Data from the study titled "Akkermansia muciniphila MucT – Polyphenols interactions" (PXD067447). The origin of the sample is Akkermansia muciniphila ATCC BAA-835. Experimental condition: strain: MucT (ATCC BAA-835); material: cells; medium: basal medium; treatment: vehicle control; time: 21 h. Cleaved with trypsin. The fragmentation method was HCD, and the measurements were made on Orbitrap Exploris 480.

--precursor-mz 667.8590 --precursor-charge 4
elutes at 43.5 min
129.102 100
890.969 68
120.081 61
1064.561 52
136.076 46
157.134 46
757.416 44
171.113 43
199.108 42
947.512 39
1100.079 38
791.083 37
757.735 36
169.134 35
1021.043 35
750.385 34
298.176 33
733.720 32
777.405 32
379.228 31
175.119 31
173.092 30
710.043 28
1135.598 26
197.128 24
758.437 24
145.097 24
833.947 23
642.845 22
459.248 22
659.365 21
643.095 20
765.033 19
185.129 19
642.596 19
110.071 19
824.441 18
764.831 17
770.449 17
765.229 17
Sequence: TPVTAASFLNLASRGFYDGLKFHR (high, 99%)
Molecular formula: C123H186N34O33; Mass error: +5.5 ppm; Intensity explained: 74%; Backbone bonds with an ion: 14 of 23; Source protein: Peptidyl-prolyl cis-trans isomerase (Amuc_1026, B2UQW7)
Ions assigned:
129.102 100 unassigned
890.969 68 y15²⁺
120.081 61 F immonium
1064.561 52 y18²⁺
136.076 46 Y immonium
157.134 46 int(LA-CO)
757.416 44 unassigned
171.113 43 a2
199.108 42 b2
947.512 39 y16²⁺
1100.079 38 y19²⁺
791.083 37 y21³⁺
757.735 36 unassigned
169.134 35 int(PV-CO)
1021.043 35 y17²⁺
750.385 34 unassigned
298.176 33 b3
733.720 32 y19³⁺
777.405 32 y13²⁺
379.228 31 y6²⁺
175.119 31 y1
173.092 30 int(TA)
710.043 28 y18³⁺
1135.598 26 y20²⁺
197.128 24 int(PV)
758.437 24 unassigned
145.097 24 int(TA-CO)
833.947 23 y14²⁺
642.845 22 y23⁴⁺+i
459.248 22 y3
659.365 21 unassigned
643.095 20 y23⁴⁺+2i
765.033 19 unassigned
185.129 19 int(LA)
642.596 19 y23⁴⁺
110.071 19 H immonium
824.441 18 unassigned
764.831 17 unassigned
770.449 17 unassigned
765.229 17 unassigned